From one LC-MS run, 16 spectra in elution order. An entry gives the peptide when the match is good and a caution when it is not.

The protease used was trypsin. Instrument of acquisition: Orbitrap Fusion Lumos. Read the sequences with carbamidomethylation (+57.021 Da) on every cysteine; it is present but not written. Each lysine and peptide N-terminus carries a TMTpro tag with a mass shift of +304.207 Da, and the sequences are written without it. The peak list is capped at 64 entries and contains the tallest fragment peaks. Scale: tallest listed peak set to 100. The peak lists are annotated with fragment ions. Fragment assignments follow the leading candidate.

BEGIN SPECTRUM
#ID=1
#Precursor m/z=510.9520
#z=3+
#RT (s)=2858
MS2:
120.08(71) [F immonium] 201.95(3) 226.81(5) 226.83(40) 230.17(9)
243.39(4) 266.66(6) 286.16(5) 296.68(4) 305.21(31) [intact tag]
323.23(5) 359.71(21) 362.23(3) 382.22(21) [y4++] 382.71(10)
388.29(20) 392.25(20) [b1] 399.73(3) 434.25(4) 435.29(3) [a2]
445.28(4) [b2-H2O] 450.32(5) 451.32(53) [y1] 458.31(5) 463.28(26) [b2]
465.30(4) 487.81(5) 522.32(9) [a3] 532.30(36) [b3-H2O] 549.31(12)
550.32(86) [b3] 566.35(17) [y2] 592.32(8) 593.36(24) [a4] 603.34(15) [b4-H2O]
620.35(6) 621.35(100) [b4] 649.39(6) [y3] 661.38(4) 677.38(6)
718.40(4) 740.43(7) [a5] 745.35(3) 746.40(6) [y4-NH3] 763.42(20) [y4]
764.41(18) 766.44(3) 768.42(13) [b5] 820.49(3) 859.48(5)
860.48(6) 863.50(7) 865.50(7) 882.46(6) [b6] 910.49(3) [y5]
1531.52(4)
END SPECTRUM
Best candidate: SASAFNT(-18.01)DK (prob. 90%)
Precursor mass error: +0.4 ppm; Bonds covered: 8 of 8; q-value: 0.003; Measured neutral mass: 1529.834 Da; Residues whose order the peaks leave open: none

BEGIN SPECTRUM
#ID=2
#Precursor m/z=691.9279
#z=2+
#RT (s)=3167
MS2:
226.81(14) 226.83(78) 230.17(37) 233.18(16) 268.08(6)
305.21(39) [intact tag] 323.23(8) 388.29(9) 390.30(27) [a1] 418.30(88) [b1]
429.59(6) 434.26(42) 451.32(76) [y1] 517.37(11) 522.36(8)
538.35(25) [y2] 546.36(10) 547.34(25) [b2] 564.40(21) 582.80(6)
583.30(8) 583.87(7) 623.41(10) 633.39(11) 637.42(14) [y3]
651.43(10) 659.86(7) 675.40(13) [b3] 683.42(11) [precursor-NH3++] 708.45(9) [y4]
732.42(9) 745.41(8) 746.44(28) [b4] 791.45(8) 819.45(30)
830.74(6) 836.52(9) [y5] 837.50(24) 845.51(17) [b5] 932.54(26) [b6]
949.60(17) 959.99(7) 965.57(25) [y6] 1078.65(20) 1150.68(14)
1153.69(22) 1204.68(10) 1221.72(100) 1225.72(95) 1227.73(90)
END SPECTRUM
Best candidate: LQ(+0.98)QAVSK (prob. 65%); or LQQ(+0.98)AVSK (prob. 35%)
Measured neutral mass: 1381.841 Da

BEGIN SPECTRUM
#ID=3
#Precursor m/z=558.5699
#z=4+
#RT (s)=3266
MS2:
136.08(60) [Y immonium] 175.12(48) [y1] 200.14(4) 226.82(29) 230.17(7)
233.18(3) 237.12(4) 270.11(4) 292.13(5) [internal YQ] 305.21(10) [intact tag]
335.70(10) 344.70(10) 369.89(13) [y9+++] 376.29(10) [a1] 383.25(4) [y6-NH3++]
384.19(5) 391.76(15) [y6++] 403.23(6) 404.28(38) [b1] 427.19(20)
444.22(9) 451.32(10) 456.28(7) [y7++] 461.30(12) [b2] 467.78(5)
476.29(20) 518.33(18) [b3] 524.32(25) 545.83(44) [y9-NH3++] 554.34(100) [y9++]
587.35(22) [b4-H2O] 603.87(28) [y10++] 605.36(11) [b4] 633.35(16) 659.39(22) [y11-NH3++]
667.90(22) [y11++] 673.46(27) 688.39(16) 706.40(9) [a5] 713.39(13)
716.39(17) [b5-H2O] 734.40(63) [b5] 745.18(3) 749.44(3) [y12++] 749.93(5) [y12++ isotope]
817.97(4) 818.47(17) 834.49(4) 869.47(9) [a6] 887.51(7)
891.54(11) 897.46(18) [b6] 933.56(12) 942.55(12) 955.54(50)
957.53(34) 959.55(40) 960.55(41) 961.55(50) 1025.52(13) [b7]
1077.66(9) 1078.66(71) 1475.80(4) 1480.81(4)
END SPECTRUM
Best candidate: VGGST(+27.99)YQVPVEVRPVRR (prob. 80%); or VGGS(+27.99)TYQVPVEVRPVRR (prob. 5%)
Measured neutral mass: 2230.250 Da

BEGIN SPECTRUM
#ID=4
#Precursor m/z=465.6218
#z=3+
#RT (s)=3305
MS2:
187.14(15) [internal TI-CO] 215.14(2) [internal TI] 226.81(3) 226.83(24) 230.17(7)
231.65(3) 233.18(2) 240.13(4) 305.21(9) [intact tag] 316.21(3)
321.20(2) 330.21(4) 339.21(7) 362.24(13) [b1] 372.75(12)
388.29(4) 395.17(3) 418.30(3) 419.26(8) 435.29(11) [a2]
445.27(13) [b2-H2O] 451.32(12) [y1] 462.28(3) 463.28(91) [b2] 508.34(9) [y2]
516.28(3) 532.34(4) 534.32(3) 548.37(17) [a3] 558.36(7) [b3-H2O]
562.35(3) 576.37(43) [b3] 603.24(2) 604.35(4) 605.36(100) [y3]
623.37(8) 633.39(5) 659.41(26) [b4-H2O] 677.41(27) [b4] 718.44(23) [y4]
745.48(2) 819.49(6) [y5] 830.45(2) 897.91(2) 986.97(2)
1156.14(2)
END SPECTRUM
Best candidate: GTITIN(-17.03)GK (prob. 75%)
Measured neutral mass: 1393.844 Da

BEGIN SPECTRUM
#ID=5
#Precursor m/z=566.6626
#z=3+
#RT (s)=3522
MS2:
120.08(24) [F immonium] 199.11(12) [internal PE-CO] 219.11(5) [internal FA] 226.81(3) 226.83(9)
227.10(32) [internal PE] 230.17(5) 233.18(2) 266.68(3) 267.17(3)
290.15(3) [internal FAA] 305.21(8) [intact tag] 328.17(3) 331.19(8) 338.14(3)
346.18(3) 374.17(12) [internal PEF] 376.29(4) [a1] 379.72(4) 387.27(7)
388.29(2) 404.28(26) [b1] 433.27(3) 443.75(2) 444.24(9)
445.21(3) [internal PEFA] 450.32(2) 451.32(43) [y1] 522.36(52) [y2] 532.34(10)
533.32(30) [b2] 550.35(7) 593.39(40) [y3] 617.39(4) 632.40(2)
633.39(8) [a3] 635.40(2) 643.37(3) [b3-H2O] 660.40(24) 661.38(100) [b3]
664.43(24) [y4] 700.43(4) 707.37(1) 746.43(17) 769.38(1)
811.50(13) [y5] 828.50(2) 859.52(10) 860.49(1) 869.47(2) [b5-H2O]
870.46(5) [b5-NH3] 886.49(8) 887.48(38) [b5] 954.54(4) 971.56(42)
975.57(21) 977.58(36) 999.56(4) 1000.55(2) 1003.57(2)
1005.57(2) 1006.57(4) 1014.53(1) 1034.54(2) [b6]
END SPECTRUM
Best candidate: VQ(+0.98)QPEFAAAK (prob. 75%); or VQQ(+0.98)PEFAAAK (prob. 25%)
Measured neutral mass: 1696.966 Da

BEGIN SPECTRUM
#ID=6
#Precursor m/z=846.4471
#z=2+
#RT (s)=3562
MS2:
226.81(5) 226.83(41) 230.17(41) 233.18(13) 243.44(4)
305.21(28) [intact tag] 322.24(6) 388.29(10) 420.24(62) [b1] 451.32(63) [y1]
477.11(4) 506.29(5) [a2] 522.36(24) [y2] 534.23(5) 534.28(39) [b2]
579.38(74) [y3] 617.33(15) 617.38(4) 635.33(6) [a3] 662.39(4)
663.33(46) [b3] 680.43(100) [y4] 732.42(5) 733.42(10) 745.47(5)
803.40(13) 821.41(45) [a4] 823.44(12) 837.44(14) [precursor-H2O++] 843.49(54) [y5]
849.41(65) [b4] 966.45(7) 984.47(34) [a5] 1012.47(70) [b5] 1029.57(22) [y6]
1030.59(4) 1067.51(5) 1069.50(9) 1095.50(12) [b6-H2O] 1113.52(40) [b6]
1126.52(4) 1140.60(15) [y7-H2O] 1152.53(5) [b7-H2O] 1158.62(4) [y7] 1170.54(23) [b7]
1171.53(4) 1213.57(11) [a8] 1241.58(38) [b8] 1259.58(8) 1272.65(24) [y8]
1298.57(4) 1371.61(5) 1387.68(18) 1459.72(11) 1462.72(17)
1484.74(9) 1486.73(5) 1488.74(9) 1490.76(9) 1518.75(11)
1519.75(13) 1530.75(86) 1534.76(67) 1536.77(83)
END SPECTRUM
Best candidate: DNT(+27.99)WYTGAK (prob. 90%)
Precursor mass error: -0.9 ppm; Bonds covered: 8 of 8; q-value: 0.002; Measured neutral mass: 1690.880 Da; Residues whose order the peaks leave open: none

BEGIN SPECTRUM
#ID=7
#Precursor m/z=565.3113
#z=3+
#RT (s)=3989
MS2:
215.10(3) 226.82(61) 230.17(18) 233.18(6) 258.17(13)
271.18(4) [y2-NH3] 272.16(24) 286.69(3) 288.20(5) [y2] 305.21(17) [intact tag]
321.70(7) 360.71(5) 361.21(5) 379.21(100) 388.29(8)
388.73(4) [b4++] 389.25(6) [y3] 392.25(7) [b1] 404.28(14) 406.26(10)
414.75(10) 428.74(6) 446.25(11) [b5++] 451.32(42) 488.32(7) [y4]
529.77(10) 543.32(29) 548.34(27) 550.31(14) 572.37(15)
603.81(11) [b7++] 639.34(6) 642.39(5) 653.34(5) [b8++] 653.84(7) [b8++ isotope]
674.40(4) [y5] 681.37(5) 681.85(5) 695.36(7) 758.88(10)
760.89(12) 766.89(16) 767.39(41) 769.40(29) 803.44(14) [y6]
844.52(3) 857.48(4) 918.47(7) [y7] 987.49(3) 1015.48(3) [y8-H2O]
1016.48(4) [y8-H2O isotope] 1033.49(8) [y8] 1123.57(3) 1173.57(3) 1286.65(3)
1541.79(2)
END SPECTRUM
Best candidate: SLRDDT(+27.99)WVTLR (prob. 90%)
Precursor mass error: +0.1 ppm; Bonds covered: 8 of 10; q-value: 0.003; Measured neutral mass: 1692.912 Da; Residues whose order the peaks leave open: L2-R3, L10-R11

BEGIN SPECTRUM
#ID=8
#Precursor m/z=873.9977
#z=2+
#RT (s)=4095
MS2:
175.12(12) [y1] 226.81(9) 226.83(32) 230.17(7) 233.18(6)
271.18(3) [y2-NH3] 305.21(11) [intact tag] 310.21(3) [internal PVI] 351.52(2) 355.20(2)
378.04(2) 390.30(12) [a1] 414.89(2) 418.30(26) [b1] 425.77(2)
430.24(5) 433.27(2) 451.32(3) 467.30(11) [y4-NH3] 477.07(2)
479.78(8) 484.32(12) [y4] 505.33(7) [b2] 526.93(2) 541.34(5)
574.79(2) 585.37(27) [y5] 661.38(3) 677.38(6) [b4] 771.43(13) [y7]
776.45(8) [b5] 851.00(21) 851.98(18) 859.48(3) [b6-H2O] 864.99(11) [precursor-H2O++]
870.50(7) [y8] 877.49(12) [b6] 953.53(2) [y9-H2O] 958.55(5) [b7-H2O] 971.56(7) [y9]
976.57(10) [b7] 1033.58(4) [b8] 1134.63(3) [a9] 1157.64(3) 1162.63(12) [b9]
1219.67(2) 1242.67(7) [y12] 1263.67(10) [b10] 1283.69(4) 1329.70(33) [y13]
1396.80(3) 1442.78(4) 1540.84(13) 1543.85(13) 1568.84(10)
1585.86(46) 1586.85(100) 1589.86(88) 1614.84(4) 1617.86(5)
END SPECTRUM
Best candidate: LSGS(+27.99)VTVGETPVIR (prob. 80%)
Measured neutral mass: 1745.981 Da

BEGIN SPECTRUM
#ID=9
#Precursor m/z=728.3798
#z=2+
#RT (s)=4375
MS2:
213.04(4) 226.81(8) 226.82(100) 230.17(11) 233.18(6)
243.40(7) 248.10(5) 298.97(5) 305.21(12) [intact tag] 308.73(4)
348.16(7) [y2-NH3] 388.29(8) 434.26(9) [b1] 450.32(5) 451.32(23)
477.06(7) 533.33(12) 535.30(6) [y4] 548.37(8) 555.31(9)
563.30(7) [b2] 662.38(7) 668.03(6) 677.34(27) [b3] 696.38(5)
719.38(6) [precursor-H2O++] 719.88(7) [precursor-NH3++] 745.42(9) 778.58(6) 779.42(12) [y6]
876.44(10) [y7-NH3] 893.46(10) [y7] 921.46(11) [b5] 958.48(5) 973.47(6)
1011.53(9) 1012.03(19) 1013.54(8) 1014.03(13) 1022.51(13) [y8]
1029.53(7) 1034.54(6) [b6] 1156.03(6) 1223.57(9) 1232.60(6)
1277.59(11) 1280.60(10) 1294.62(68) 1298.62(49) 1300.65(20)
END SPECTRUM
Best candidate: EENPFLGW(+3.99)R (prob. 85%)
Precursor mass error: -1.9 ppm; Bonds covered: 5 of 8; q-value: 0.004; Measured neutral mass: 1454.745 Da; Residues whose order the peaks leave open: P4-F5, G7-R9

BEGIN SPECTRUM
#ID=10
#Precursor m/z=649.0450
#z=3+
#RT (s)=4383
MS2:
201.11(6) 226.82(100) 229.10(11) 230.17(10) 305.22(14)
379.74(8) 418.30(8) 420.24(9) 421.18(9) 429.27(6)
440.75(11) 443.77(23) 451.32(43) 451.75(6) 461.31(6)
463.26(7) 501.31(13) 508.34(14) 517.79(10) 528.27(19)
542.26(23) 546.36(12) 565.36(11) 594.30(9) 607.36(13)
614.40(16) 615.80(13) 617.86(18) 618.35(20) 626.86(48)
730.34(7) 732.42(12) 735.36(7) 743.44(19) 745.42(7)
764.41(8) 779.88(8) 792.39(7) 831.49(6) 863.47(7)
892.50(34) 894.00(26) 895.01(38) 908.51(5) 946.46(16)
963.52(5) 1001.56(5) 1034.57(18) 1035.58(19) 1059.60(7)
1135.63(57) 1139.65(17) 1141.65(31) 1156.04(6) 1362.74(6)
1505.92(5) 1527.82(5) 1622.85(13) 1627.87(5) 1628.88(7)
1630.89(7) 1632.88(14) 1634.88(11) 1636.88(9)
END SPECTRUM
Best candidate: none found
Measured neutral mass: 1944.113 Da

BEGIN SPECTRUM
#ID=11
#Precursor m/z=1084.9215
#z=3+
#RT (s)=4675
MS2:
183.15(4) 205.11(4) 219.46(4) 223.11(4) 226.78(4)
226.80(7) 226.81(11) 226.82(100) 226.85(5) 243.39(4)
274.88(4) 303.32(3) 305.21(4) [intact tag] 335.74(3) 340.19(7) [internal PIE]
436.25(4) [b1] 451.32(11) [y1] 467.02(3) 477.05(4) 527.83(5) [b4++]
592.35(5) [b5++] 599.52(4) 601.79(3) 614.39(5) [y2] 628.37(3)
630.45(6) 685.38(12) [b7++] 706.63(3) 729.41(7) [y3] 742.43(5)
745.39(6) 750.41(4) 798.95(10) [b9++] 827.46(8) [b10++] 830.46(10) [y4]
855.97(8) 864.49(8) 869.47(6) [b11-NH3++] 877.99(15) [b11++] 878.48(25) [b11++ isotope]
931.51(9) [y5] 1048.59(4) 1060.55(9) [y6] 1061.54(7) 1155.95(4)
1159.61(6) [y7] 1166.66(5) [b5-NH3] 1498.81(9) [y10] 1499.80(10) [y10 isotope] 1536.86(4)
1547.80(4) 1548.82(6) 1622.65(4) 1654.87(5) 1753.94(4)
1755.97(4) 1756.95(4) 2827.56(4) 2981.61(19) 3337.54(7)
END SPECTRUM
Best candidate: MSKVEADLNGTPIEVETTS(+27.99)YK (prob. 90%)
Precursor mass error: +0.3 ppm; Bonds covered: 14 of 20; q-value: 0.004; Measured neutral mass: 3251.743 Da; Residues whose order the peaks leave open: S2-V4, A6-D7, L8-N9, P12-E14

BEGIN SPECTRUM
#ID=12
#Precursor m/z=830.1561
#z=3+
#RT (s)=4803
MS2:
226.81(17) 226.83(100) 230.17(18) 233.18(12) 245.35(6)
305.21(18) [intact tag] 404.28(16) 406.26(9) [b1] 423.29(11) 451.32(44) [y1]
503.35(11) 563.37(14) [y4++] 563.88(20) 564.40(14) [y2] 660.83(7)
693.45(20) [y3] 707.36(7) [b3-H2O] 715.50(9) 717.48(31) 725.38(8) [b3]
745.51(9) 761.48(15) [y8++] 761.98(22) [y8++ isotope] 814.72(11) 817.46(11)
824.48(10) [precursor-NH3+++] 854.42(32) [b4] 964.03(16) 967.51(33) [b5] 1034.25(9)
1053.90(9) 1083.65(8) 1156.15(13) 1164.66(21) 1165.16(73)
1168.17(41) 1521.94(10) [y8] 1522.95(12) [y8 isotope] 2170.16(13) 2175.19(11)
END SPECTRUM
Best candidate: TW(+3.99)EEIPALDKELK (prob. 90%)
Precursor mass error: +2.3 ppm; Bonds covered: 8 of 12; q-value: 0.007; Measured neutral mass: 2487.446 Da; Residues whose order the peaks leave open: W2-E3, P6-D9

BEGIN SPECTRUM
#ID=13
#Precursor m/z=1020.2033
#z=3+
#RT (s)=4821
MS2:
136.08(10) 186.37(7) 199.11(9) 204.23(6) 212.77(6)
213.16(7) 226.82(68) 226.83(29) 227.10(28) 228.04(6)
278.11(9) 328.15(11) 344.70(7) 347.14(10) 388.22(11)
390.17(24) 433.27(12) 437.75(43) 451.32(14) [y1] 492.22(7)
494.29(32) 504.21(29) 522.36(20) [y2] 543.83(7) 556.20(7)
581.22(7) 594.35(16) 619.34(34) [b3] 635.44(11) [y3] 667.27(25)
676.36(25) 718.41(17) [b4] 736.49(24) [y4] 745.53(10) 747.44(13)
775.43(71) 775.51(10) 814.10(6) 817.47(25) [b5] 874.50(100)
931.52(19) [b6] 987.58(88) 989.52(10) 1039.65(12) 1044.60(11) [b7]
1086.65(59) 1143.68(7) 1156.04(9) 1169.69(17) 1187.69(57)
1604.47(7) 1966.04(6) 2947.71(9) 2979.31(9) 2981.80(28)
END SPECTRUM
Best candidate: GEQVVNIGSQDM(+15.99)NDDVWLTLAK selected as M+2 (prob. 55%); or GEQVVNIGSQDMNDDVW(+15.99)LTLAK selected as M+2 (prob. 35%)
Measured neutral mass: 3057.588 Da (M+2 peak)

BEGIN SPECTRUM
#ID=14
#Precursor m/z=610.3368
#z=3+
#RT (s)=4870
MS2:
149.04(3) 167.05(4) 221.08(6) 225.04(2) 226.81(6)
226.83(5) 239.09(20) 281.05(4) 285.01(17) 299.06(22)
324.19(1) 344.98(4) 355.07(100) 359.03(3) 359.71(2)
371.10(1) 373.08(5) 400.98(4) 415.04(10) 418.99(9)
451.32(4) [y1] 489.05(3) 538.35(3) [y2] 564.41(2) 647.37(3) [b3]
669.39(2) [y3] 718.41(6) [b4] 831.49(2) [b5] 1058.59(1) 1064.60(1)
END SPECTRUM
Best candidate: S(+27.99)INALEEAMSK (prob. 40%)
Measured neutral mass: 1827.989 Da

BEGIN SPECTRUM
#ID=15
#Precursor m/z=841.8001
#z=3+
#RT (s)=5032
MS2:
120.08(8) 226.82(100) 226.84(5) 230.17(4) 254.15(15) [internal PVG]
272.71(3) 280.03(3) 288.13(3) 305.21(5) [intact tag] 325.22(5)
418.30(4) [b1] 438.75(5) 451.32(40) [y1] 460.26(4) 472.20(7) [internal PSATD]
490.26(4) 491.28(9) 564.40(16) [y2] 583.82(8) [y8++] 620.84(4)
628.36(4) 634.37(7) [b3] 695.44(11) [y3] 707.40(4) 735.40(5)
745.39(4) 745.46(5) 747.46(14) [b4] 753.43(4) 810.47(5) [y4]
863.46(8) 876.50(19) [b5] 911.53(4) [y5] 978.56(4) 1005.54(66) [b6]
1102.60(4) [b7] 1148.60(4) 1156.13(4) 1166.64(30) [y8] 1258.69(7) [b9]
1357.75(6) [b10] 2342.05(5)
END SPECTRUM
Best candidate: LTS(+27.99)IEEPVGVPSATDMIK (prob. 55%); or LT(+27.99)SIEEPVGVPSATDMIK (prob. 35%)
Measured neutral mass: 2522.378 Da

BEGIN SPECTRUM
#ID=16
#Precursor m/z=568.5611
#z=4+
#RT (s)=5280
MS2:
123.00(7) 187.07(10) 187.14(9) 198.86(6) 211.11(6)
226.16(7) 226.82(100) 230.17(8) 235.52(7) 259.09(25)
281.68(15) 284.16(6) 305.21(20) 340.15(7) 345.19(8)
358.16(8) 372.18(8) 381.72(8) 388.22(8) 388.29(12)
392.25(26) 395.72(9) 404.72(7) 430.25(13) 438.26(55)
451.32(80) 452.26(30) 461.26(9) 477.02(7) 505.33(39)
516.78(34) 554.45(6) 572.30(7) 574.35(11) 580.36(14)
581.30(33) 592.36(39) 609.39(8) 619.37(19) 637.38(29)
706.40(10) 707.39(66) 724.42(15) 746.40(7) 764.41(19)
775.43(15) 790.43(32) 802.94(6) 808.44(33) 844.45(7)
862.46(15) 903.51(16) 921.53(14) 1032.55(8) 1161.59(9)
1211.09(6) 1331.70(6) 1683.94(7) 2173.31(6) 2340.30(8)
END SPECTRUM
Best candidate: no confident match
Measured neutral mass: 2270.215 Da